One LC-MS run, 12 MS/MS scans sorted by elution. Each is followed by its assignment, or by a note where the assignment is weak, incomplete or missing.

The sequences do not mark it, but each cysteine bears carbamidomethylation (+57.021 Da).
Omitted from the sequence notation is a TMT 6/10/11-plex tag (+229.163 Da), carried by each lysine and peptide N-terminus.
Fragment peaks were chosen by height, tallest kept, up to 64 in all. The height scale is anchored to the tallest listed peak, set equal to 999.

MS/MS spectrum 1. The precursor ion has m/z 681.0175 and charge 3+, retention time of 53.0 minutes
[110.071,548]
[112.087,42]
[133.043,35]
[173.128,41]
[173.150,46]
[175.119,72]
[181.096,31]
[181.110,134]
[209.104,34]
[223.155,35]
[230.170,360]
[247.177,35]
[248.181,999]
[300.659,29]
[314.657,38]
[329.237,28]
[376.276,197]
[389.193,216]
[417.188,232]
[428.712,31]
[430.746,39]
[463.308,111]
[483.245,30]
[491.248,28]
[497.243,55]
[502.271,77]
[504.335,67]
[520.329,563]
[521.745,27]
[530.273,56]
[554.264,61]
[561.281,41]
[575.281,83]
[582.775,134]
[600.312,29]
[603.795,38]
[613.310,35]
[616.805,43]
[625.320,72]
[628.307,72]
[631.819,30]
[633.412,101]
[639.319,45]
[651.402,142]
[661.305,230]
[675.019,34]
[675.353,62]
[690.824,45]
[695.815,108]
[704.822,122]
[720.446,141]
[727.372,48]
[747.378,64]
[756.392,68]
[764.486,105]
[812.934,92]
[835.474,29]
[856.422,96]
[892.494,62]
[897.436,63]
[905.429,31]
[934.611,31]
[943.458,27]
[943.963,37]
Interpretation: Q[-17.0265]PAHITCEGDSIGSK, probability 0.65
Precursor neutral mass: 2040.031 Da
Ion assignments: 376.276 is y1; 463.308 is y2; 520.329 is y3; 633.412 is y4; 720.446 is y5; 835.474 is y6; 892.494 is y7; 430.746 is b6^2; 575.281 is b8^2; 603.795 is b9^2; 661.305 is b10^2; 704.822 is b11^2; 223.155 is y2-H2O^2; 502.271 is y8-H2O^2; 582.775 is y9-NH3^2; 695.815 is b11-H2O^2; 675.019 is p-H2O^3; 181.110 is internal-AH-CO; 209.104 is internal-AH; 110.071 is Imm-H; 133.043 is Imm-C(cam); 230.170 is tag ion; 675.353 is p-H2O^3 M+1

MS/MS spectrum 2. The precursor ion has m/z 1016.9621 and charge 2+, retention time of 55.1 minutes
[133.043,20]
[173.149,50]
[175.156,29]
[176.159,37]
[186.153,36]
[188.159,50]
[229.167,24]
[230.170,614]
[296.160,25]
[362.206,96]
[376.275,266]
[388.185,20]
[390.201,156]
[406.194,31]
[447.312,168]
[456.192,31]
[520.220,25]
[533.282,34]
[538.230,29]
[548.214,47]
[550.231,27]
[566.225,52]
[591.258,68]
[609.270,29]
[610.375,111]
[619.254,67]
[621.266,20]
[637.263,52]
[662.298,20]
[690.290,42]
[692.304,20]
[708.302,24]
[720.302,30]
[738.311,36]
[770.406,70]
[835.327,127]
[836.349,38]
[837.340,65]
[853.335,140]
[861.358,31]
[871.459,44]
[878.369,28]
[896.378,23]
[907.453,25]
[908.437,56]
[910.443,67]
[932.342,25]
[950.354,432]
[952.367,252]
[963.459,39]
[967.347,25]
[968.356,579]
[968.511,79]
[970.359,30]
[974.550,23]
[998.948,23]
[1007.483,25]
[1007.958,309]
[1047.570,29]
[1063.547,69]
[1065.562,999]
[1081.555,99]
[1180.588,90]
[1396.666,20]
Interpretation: none found
Precursor neutral mass: 2031.910 Da

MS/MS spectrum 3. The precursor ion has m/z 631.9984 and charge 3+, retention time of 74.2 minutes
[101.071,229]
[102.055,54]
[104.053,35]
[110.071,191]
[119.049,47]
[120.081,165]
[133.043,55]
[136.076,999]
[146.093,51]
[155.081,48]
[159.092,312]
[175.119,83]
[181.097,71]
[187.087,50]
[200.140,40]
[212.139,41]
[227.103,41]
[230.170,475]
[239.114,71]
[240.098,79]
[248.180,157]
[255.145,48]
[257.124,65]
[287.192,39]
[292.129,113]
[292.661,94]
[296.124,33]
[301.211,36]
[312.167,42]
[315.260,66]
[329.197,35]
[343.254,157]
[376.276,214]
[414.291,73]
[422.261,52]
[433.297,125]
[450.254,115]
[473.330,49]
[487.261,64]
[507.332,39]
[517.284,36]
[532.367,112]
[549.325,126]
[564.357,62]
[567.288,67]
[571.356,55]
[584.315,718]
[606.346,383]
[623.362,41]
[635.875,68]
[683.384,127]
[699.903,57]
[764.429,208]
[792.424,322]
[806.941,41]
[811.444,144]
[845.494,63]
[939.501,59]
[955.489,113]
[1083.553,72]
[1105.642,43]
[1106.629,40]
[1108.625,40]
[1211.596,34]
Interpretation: GYVGWYQQVPGTGPR, probability 0.75
Precursor neutral mass: 1892.973 Da
Ion assignments: 175.119 is y1; 329.197 is y3; 487.261 is y5; 584.315 is y6; 292.661 is y6^2; 683.384 is y7; 811.444 is y8; 939.501 is y9; 287.192 is b1; 450.254 is b2; 549.325 is b3; 606.346 is b4; 792.424 is b5; 955.489 is b6; 1083.553 is b7; 1211.596 is b8; 255.145 is y2-NH3; 312.167 is y3-NH3; 567.288 is y6-NH3; 422.261 is a2; 764.429 is a5; 155.081 is internal-PG; 257.124 is internal-QQ; 292.129 is internal-YQ; 101.071 is Imm-Q; 136.076 is Imm-Y; 159.092 is Imm-W; 230.170 is tag ion

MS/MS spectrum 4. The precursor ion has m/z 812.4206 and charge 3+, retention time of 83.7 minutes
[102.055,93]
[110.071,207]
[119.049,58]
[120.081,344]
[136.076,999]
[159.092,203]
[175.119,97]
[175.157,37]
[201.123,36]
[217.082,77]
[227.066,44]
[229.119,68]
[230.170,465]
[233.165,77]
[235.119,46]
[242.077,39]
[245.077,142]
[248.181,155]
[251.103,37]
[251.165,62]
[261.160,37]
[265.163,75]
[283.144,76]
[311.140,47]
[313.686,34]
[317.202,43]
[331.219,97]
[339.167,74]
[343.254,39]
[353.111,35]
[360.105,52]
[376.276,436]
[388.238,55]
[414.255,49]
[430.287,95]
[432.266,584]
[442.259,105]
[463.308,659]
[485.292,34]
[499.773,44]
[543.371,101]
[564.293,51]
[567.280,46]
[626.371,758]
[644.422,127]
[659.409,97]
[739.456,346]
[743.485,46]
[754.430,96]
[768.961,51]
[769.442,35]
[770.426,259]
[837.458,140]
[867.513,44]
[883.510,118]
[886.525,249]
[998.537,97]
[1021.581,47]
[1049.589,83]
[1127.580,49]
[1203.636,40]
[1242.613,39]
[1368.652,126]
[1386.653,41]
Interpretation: TTPP[+15.9949]QLDEDGSYFLYSK, probability 0.55; TTP[+15.9949]PQLDEDGSYFLYSK, probability 0.15
Precursor neutral mass: 2434.240 Da
Ion assignments (first sequence): 376.276 is y1; 463.308 is y2; 626.371 is y3; 313.686 is y3^2; 739.456 is y4; 886.525 is y5; 1049.589 is y6; 331.219 is b1; 432.266 is b2; 770.426 is b5; 883.510 is b6; 998.537 is b7; 1127.580 is b8; 1242.613 is b9; 1386.653 is b11; 414.255 is b2-H2O; 1368.652 is b11-H2O; 201.123 is internal-LD-CO; 217.082 is internal-DE-CO; 227.066 is internal-DE-H2O; 229.119 is internal-LD; 233.165 is internal-FL-CO; 245.077 is internal-DE; 251.103 is internal-SY; 261.160 is internal-FL; 283.144 is internal-YF-CO; 311.140 is internal-YF; 339.167 is internal-PP[+15.9949]Q; 360.105 is internal-DED; 567.280 is internal-PP[+15.9949]QLD; 102.055 is Imm-E; 120.081 is Imm-F; 136.076 is Imm-Y; 230.170 is tag ion

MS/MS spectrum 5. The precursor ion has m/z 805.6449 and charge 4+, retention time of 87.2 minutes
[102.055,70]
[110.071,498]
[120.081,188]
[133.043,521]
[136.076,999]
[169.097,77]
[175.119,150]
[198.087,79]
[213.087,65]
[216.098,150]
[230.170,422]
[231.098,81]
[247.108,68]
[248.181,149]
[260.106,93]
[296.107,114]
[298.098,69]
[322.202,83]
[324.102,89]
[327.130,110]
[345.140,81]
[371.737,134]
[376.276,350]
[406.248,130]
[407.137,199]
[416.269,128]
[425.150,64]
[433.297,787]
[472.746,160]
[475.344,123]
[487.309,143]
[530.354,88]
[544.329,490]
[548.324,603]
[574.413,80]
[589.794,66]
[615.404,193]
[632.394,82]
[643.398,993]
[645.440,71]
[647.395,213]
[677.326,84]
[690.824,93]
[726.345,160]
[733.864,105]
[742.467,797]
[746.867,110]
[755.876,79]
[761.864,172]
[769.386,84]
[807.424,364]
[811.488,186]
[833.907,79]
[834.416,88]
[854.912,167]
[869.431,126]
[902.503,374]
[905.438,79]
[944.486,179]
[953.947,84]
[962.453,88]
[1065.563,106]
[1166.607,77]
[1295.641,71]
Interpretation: SVAGVVCYTENTVSAASDSFHCVN[+0.9840]GK selected as M+1, probability 0.90
Calculated monoisotopic mass: 3217.5426 Da | Taxon: Canis lupus | Precursor neutral mass: 3218.550 Da (M+1 peak)
Ion assignments: 376.276 is y1; 433.297 is y2; 548.324 is y3; 647.395 is y4; 807.424 is y5; 944.486 is y6; 472.746 is y6^2; 589.794 is y8^2; 690.824 is y10^2; 726.345 is y11^2; 761.864 is y12^2; 854.912 is y14^2; 905.438 is y15^2; 962.453 is y16^2; 416.269 is b2; 487.309 is b3; 544.329 is b4; 643.398 is b5; 742.467 is b6; 902.503 is b7; 1065.563 is b8; 1166.607 is b9; 1295.641 is b10; 953.947 is y16-NH3^2; 615.404 is a5; 198.087 is internal-NT-H2O; 213.087 is internal-TE-H2O; 216.098 is internal-NT; 231.098 is internal-TE; 260.106 is internal-VC; 296.107 is internal-CY-CO; 298.098 is internal-HC; 324.102 is internal-CY; 327.130 is internal-TEN-H2O; 345.140 is internal-TEN; 407.137 is internal-CYT-H2O; 425.150 is internal-CYT; 102.055 is Imm-E; 110.071 is Imm-H; 120.081 is Imm-F; 133.043 is Imm-C(cam); 136.076 is Imm-Y; 230.170 is tag ion

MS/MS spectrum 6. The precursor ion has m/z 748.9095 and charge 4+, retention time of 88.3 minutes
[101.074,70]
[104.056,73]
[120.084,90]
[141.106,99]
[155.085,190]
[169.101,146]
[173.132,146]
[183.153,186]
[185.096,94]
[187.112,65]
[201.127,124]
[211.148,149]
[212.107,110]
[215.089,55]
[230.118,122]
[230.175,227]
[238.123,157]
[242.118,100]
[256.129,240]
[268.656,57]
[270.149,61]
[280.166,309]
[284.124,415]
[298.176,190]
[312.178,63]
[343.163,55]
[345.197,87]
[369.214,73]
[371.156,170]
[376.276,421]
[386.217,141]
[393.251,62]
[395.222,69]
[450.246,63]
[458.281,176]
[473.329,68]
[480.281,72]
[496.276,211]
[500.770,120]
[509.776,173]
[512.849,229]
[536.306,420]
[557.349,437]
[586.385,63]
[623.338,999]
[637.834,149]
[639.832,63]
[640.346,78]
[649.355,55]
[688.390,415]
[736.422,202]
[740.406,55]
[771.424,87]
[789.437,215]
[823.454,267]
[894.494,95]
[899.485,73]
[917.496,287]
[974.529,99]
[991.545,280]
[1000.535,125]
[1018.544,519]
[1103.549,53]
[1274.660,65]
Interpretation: DIVMTQTP[+15.9949]LSLSVSPGEPASISCK selected as M+1, probability 0.75; DIVMTQTPLSLSVSP[+15.9949]GEPASISCK selected as M+1, probability 0.15
Precursor neutral mass: 2991.609 Da (M+1 peak)
Ion assignments (first sequence): 376.276 is y1; 536.306 is y2; 268.656 is y2^2; 623.338 is y3; 736.422 is y4; 823.454 is y5; 894.494 is y6; 991.545 is y7; 496.276 is y7^2; 1274.660 is y10; 637.834 is y10^2; 345.197 is b1; 458.281 is b2; 557.349 is b3; 688.390 is b4; 789.437 is b5; 917.496 is b6; 1018.544 is b7; 771.424 is b5-H2O; 899.485 is b6-H2O; 1000.535 is b7-H2O; 256.129 is internal-PAS; 284.124 is internal-PGE; 343.163 is internal-QTP[+15.9949]; 369.214 is internal-PASI; 371.156 is internal-SPGE

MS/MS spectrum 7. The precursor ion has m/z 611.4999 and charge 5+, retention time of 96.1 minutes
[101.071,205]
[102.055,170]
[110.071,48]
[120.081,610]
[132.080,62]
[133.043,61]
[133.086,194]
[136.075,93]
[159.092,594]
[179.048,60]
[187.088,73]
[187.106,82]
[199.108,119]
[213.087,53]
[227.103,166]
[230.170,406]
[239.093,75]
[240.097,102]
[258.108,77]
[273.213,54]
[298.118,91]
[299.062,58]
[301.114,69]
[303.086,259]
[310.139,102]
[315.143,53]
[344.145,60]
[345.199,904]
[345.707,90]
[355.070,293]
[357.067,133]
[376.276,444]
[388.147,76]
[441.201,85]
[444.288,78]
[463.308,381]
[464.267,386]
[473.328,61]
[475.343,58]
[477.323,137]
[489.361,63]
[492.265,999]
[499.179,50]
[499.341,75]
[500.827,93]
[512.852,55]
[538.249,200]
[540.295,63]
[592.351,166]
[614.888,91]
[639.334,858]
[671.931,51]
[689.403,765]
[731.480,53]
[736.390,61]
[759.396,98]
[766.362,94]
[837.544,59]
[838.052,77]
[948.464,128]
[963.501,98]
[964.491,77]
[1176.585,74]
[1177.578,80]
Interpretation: DFFPPDIDVEWQSN[+0.9840]GQQEPESK selected as M+2, probability 0.75
Precursor neutral mass: 3052.463 Da (M+2 peak)
Ion assignments: 376.276 is y1; 463.308 is y2; 592.351 is y3; 689.403 is y4; 345.199 is b1; 492.265 is b2; 639.334 is b3; 736.390 is b4; 948.464 is b6; 1176.585 is b8; 464.267 is a2; 199.108 is internal-EP-CO; 213.087 is internal-PD; 227.103 is internal-EP; 240.097 is internal-QE-H2O; 258.108 is internal-QE; 301.114 is internal-N[+0.9840]GQ; 310.139 is internal-PPD; 315.143 is internal-WQ; 344.145 is internal-DID; 388.147 is internal-QSN[+0.9840]G; 441.201 is internal-PDID; 538.249 is internal-PPDID; 101.071 is Imm-Q; 102.055 is Imm-E; 120.081 is Imm-F; 159.092 is Imm-W; 230.170 is tag ion

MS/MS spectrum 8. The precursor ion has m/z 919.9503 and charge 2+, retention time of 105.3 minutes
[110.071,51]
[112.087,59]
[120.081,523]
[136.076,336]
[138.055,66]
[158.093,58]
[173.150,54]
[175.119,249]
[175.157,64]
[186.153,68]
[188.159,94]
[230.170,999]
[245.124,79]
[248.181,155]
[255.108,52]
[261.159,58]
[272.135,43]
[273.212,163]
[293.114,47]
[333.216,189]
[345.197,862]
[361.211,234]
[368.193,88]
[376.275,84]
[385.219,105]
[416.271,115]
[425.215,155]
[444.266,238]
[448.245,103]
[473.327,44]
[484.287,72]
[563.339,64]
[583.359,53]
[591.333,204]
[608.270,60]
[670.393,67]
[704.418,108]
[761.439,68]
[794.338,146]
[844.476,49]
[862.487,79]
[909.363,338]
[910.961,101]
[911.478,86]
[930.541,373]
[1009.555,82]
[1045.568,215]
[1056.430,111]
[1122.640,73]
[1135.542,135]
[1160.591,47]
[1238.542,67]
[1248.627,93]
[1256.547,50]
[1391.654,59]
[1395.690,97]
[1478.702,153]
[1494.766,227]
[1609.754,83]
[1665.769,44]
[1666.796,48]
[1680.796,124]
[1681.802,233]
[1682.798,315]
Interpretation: MSCADDFLSVVLN[-17.0265]R, probability 0.75
Precursor neutral mass: 1837.886 Da
Ion assignments: 175.119 is y1; 272.135 is y2; 385.219 is y3; 484.287 is y4; 583.359 is y5; 670.393 is y6; 930.541 is y8; 1045.568 is y9; 1160.591 is y10; 1391.654 is y12; 1478.702 is y13; 361.211 is b1; 448.245 is b2; 608.270 is b3; 794.338 is b5; 909.363 is b6; 1056.430 is b7; 1256.547 is b9; 158.093 is y1-NH3; 255.108 is y2-NH3; 368.193 is y3-NH3; 1238.542 is b9-H2O; 333.216 is a1; 112.087 is Imm-R-NH3; 120.081 is Imm-F; 230.170 is tag ion

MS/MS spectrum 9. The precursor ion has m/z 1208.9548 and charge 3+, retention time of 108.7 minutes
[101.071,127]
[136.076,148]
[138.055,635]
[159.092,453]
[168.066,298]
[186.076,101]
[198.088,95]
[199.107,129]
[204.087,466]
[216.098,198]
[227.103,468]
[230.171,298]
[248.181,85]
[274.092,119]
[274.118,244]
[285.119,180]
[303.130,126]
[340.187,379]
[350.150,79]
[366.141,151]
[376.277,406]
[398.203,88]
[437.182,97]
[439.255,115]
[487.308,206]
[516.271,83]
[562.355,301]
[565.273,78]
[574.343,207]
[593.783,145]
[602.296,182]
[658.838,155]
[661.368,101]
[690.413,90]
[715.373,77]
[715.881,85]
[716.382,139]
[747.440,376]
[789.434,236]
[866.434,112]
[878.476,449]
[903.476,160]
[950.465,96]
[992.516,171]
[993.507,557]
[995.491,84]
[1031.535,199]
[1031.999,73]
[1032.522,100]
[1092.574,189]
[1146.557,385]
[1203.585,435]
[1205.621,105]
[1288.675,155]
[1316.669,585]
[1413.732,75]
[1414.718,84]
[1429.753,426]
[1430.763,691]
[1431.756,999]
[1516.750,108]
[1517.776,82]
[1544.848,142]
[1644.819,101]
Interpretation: GSLSSQNQDGILSQSWYIPELVN[+0.9840]MGQWK, probability 0.98
Calculated monoisotopic mass: 3623.8336 Da | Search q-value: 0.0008 | Taxon: Canis lupus | Precursor neutral mass: 3623.843 Da
Ion assignments: 376.277 is y1; 562.355 is y2; 690.413 is y3; 747.440 is y4; 878.476 is y5; 993.507 is y6; 1092.574 is y7; 1431.756 is y10; 716.382 is y10^2; 1544.848 is y11; 487.308 is b3; 574.343 is b4; 661.368 is b5; 789.434 is b6; 903.476 is b7; 1031.535 is b8; 1146.557 is b9; 1203.585 is b10; 1316.669 is b11; 1429.753 is b12; 1413.732 is y10-H2O; 1414.718 is y10-NH3; 1288.675 is y20-H2O^2; 198.088 is internal-SQ-H2O; 199.107 is internal-PE-CO; 216.098 is internal-SQ; 227.103 is internal-PE; 274.118 is internal-SW; 285.119 is internal-SSQ-H2O; 303.130 is internal-SSQ; 340.187 is internal-IPE; 350.150 is internal-WY; 437.182 is internal-SWY; 439.255 is internal-PELV; 101.071 is Imm-Q; 136.076 is Imm-Y; 159.092 is Imm-W; 230.171 is tag ion; 1430.763 is b12 M+1

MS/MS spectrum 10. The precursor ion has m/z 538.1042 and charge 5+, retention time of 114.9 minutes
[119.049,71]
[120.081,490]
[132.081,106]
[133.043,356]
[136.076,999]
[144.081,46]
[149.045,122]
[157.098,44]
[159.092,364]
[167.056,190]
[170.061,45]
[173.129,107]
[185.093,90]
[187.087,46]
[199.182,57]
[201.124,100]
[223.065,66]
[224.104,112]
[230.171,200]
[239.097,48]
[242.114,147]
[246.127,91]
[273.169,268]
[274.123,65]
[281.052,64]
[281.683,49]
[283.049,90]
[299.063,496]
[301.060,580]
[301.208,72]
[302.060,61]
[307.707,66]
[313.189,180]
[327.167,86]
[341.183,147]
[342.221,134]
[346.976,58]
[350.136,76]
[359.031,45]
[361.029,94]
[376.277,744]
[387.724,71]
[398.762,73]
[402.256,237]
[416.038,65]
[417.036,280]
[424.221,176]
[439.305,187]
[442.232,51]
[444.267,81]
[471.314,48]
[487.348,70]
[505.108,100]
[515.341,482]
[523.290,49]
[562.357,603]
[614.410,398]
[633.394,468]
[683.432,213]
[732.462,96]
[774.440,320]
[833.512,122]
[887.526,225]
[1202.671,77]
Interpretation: ATLVCLISDFYPSGVTVAWK selected as M+1, probability 0.99
Calculated monoisotopic mass: 2684.4653 Da | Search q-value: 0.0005 | Precursor neutral mass: 2685.485 Da (M+1 peak)
Ion assignments: 376.277 is y1; 562.357 is y2; 281.683 is y2^2; 633.394 is y3; 732.462 is y4; 833.512 is y5; 301.208 is b1; 402.256 is b2; 515.341 is b3; 614.410 is b4; 774.440 is b5; 887.526 is b6; 1202.671 is b9; 273.169 is y2-NH3^2; 487.348 is a3; 157.098 is internal-GV; 173.129 is internal-IS-CO; 185.093 is internal-PS; 201.124 is internal-IS; 224.104 is internal-PSG-H2O; 242.114 is internal-PSG; 246.127 is internal-CL-CO; 274.123 is internal-CL; 341.183 is internal-PSGV; 350.136 is internal-SDF; 442.232 is internal-PSGVT; 120.081 is Imm-F; 133.043 is Imm-C(cam); 136.076 is Imm-Y; 159.092 is Imm-W; 230.171 is tag ion

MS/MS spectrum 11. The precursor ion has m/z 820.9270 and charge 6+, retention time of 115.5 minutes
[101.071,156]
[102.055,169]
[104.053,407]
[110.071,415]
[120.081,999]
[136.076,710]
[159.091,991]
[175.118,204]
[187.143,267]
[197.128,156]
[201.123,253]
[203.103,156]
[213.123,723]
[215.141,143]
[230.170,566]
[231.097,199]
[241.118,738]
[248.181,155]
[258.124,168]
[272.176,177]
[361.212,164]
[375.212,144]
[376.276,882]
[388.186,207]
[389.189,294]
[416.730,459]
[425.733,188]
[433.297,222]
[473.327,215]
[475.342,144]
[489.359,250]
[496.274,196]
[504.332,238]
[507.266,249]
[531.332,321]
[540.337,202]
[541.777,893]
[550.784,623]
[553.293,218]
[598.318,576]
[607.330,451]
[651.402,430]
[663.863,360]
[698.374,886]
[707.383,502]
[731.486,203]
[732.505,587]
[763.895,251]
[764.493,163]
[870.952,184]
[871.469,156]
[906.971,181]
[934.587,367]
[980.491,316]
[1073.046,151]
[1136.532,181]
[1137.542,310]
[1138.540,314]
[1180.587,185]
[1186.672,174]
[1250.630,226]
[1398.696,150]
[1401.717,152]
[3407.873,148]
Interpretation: EHGPVTYSILSMLTITESAWLSQSVFTCHVEHN[+0.9840]GIIFQK selected as M+1, probability 0.90
Calculated monoisotopic mass: 4918.5080 Da | Precursor neutral mass: 4919.518 Da (M+1 peak)
Ion assignments: 376.276 is y1; 504.332 is y2; 651.402 is y3; 764.493 is y4; 934.587 is y6; 1186.672 is y8; 906.971 is y13^2; 980.491 is y14^2; 496.274 is b2; 553.293 is b3; 375.212 is b5^2; 425.733 is b6^2; 507.266 is b7^2; 550.784 is b8^2; 607.330 is b9^2; 663.863 is b10^2; 707.383 is b11^2; 416.730 is b6-H2O^2; 541.777 is b8-H2O^2; 598.318 is b9-H2O^2; 698.374 is b11-H2O^2; 763.895 is b12-H2O^2; 870.952 is b14-H2O^2; 187.143 is internal-LT-CO; 197.128 is internal-PV; 201.123 is internal-VT; 203.103 is internal-TE-CO; 215.141 is internal-LT; 231.097 is internal-TE; 258.124 is internal-AW; 101.071 is Imm-Q; 102.055 is Imm-E; 104.053 is Imm-M; 110.071 is Imm-H; 120.081 is Imm-F; 136.076 is Imm-Y; 159.091 is Imm-W; 230.170 is tag ion

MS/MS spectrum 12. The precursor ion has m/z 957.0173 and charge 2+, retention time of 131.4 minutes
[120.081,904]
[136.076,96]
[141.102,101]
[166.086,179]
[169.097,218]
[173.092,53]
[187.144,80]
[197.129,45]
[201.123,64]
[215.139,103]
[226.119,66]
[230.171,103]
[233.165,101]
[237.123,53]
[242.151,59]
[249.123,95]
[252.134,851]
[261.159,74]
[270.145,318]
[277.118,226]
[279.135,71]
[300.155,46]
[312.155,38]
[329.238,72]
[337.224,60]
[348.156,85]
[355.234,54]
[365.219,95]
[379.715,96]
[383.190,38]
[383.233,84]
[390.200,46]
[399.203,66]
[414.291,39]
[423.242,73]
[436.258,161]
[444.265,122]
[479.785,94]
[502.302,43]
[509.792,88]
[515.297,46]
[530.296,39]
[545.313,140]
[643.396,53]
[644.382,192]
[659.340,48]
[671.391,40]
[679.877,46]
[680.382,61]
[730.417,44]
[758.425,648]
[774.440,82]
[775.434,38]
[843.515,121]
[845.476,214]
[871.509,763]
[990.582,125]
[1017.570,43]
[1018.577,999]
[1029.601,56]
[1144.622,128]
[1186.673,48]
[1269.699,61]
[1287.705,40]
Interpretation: VDTVNLFPATLFEAF, probability 0.99
Calculated monoisotopic mass: 1912.0185 Da | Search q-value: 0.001 | Precursor neutral mass: 1912.020 Da | Peptide ends: one end was not made by the enzyme
Ion assignments: 166.086 is y1; 237.123 is y2; 329.238 is b1; 444.265 is b2; 545.313 is b3; 644.382 is b4; 758.425 is b5; 871.509 is b6; 1018.577 is b7; 1186.673 is b9; 1287.705 is b10; 348.156 is y3-H2O; 1269.699 is b10-H2O; 843.515 is a6; 990.582 is a7; 141.102 is internal-PA-CO; 169.097 is internal-PA; 173.092 is internal-AT; 187.144 is internal-TL-CO; 197.129 is internal-TL-H2O; 201.123 is internal-TV; 215.139 is internal-TL; 233.165 is internal-LF-CO; 249.123 is internal-FE-CO; 252.134 is internal-PAT-H2O; 261.159 is internal-LF; 270.145 is internal-PAT; 277.118 is internal-FE; 390.200 is internal-LFE; 530.296 is internal-PATLF; 659.340 is internal-PATLFE; 120.081 is Imm-F; 230.171 is tag ion

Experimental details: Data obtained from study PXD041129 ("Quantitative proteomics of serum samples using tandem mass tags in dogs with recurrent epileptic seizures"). In terms of species, the sample is from Canis lupus. Sample conditions: material: serum. Digestion was done with trypsin. Note that the instrument was Q Exactive.